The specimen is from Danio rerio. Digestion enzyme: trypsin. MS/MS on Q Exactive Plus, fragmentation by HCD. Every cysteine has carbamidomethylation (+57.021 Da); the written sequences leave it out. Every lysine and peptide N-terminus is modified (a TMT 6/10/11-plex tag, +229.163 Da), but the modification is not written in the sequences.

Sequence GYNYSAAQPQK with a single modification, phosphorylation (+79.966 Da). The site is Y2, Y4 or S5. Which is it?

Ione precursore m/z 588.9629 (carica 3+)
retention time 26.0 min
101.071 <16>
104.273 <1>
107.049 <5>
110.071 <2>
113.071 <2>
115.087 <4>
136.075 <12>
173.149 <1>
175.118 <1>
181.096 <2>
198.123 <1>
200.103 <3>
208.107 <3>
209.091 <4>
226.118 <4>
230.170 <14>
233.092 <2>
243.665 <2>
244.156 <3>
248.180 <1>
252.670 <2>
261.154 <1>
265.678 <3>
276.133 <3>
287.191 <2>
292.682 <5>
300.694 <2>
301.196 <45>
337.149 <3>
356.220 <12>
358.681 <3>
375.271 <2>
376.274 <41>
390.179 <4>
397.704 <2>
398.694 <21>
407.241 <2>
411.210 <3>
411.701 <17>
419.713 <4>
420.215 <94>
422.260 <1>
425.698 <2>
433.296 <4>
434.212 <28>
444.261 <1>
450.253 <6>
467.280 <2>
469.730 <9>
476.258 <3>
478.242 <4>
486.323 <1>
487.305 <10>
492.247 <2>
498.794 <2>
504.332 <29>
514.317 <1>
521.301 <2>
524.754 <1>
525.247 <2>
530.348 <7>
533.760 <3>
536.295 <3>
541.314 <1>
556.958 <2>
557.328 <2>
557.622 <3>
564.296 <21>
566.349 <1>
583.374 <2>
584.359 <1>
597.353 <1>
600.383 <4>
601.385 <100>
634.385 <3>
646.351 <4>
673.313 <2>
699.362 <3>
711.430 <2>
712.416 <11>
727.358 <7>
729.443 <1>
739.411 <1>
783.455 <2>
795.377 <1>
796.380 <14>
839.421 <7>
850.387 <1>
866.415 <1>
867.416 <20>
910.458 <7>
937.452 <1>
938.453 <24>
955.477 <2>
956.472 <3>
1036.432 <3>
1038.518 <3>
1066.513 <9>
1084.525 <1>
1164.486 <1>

The peptide is GYNYS(+79.97)AAQPQK; the site is S5. Localization to S5 is in line with b4 at 727.358 and y7 at 1038.518; localization to Y4 is not. b2 at 450.253, b3 at 564.296 and b4 at 727.358 can be explained by S5 but not by Y2.

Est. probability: 99%
Explained peaks:
y3: 601.385
y3++: 301.196
y1: 376.274
y2: 504.332
b7-H3PO4: 938.453
b3: 564.296
b6-H3PO4: 867.416
imm Q: 101.071
b5-H3PO4: 796.380
cleaved tag: 230.170
imm Y: 136.075
y4-NH3: 712.416
y2-NH3: 487.305
b8-H3PO4: 1066.513
b4: 727.358
b2: 450.253
y3-NH3++: 292.682
int. QP: 226.118
b7: 1036.432
a4: 699.362
a3: 536.295
int. AQ: 200.103
y7: 1038.518
y2-NH3++: 244.156
y2++: 252.670
y5-NH3: 783.455
y4-H2O: 711.430
b1: 287.191
y3-H2O: 583.374
int. QP-CO: 198.123
y4: 729.443
y3-NH3: 584.359
b8: 1164.486
a2: 422.260
y2-H2O: 486.323